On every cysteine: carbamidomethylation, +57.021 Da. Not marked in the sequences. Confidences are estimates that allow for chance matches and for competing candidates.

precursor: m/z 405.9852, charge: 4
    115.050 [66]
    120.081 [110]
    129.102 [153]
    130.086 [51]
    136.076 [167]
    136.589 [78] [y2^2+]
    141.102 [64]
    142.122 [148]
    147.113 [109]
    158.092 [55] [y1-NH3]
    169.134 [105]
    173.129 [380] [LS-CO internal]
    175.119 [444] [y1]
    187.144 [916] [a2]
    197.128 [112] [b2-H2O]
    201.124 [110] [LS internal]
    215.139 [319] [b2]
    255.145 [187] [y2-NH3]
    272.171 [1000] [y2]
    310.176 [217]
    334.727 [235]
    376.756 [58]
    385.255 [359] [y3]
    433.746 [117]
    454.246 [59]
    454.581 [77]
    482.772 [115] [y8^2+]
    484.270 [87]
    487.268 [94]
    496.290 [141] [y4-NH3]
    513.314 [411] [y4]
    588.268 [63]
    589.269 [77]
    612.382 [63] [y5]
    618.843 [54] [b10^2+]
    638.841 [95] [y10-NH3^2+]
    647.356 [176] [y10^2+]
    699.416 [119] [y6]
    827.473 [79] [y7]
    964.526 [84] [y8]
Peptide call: ITLSK(gg)HQSVQLPR, 99%
Chemical formula: C70H121N23O21; Theoretical neutral mass: 1619.9107 Da; Precursor mass error: +0.6 ppm; Share of listed intensity explained: 72%; From protein: Polypyrimidine tract-binding protein 1 (Ptbp1, P17225); Protein positions: 430-442; Species: Mus musculus; Precursor neutral mass: 1619.912 Da

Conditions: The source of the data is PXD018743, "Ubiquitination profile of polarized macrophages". The sample originates from Mus musculus. Urea lysis, DTT reduction, iodoacetamide alkylation, trypsin digestion, C18 desalting, K-ε-GG antibody enrichment (PTMScan); nanoLC on 30 cm C18 column, Q Exactive Plus data-dependent top 10, positive mode. Sample details: material: macrophages; treatment: lipopolysaccharide; extract: K-ε-GG ubiquitin remnant peptide enrichment. The digesting enzyme was trypsin. Fragmentation type: HCD.